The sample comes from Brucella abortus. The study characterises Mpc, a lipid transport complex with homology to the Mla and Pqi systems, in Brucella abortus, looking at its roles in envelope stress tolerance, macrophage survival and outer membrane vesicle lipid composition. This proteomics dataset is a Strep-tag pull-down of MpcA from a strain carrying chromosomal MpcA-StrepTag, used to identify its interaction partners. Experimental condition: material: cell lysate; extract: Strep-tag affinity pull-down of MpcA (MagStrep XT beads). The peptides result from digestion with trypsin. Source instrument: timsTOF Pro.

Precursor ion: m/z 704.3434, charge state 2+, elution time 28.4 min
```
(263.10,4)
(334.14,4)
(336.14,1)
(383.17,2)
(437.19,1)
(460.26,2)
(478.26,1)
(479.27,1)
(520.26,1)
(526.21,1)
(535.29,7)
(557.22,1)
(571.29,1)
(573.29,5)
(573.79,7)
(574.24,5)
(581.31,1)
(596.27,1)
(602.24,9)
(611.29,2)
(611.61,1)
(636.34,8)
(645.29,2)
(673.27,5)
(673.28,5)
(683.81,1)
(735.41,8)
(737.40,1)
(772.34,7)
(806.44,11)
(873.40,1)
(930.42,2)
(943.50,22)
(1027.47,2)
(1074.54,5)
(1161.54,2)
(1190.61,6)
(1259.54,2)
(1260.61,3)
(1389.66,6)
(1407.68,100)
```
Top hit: FDAMHAVTGPYAK (near certain, 99%)
Chemical formula: C64H94N16O18S
Precursor mass error: +5.0 ppm
Intensity explained: 85%
Backbone bonds with an ion: 10 of 12
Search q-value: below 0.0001
Protein match: phosphoglucomutase (alpha-D-glucose-1,6-bisphosphate-dependent) (pgm, Q57FV8)
Position in protein: 210-222
Organism: Brucella abortus
Precursor neutral mass: 1406.672 Da
Order not shown by the fragments: Y11-K13
Identified fragments: 478.26 y4, 535.29 y5 +G, 636.34 y6 +T, 735.41 y7 +V, 806.44 y8 +A, 943.50 y9 +H, 1074.54 y10 +M, 573.29 y11++ +A, 1260.61 y12 +D, 263.10 b2 +FD, 334.14 b3 +A, 602.24 b5 +MH, 673.28 b6 +A, 772.34 b7 +V, 873.40 b8 +T, 930.42 b9 +G, 1027.47 b10 +P, 460.26 y4-H2O, 574.24 a5, 645.29 a6, 1407.68 p, 573.79 y11++ isotope